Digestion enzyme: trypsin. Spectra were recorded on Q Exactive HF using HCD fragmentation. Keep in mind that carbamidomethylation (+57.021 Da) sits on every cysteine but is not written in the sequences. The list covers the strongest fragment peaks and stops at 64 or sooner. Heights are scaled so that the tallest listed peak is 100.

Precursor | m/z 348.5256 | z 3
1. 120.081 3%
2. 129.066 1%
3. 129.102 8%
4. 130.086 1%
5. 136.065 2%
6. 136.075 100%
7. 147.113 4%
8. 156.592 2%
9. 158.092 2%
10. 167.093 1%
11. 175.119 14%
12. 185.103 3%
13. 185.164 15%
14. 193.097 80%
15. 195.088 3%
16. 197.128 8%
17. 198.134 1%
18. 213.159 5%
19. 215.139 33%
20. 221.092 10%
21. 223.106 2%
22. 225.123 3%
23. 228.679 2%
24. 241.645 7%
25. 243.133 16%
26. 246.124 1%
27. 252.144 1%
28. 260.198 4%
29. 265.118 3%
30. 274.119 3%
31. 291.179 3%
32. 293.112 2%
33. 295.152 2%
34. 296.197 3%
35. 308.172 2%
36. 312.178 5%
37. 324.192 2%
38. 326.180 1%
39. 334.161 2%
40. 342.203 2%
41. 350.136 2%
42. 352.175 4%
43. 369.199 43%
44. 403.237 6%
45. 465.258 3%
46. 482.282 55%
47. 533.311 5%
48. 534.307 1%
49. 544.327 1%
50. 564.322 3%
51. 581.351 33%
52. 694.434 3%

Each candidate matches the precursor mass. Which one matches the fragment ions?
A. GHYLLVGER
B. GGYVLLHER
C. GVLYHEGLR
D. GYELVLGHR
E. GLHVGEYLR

D fits best.

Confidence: 0.99
Peak identities: 175.119 is y1; 312.178 is y2; 156.592 is y2^2; 369.199 is y3; 185.103 is y3^2; 482.282 is y4; 241.645 is y4^2; 581.351 is y5; 291.179 is y5^2; 694.434 is y6; 221.092 is b2; 350.136 is b3; 158.092 is y1-NH3; 295.152 is y2-NH3; 352.175 is y3-NH3; 465.258 is y4-NH3; 564.322 is y5-NH3; 403.237 is y7-H2O^2; 193.097 is a2; 167.093 is internal GH-CO; 185.164 is internal LV-CO; 195.088 is internal GH; 213.159 is internal LV; 215.139 is internal EL-CO; 225.123 is internal EL-H2O; 243.133 is internal EL; 265.118 is internal YE-CO; 293.112 is internal YE; 308.172 is internal LGH; 324.192 is internal ELV-H2O; 342.203 is internal ELV; 136.075 is imm Y